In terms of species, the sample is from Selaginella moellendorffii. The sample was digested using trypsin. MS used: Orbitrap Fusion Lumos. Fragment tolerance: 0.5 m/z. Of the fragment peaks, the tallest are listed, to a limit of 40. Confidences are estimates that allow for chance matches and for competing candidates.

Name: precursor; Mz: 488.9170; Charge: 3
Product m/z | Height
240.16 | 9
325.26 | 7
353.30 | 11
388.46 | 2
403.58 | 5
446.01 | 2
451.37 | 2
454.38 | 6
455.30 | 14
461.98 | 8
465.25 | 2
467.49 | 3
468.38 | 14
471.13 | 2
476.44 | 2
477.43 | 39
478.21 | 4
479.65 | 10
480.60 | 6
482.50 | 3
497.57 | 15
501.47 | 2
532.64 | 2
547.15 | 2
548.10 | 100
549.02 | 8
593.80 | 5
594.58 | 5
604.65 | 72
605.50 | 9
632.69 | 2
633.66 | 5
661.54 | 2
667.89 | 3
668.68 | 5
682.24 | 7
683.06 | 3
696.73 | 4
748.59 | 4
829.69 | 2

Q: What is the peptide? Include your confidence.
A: EQITAM[Oxidation]VASENKK
Estimated confidence: 0.99
Lower-ranked matches: none

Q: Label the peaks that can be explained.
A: 240.16: b2-H2O, 353.30: b3-H2O, 455.30: b4-NH3, 461.98: y8++, 497.57: y9++, 548.10: y10++, 604.65: y11++

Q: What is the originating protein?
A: PROP1-like PPR domain-containing protein (SELMODRAFT_430583, D8T9V4), residues 498 to 510.

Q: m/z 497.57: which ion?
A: It is y9++ at m/z 497.57: the last 9 residues (AMVASENKK), charge 2+.

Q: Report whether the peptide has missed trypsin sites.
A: 1 (after K12).

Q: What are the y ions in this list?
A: y8, y9, y10 and y11.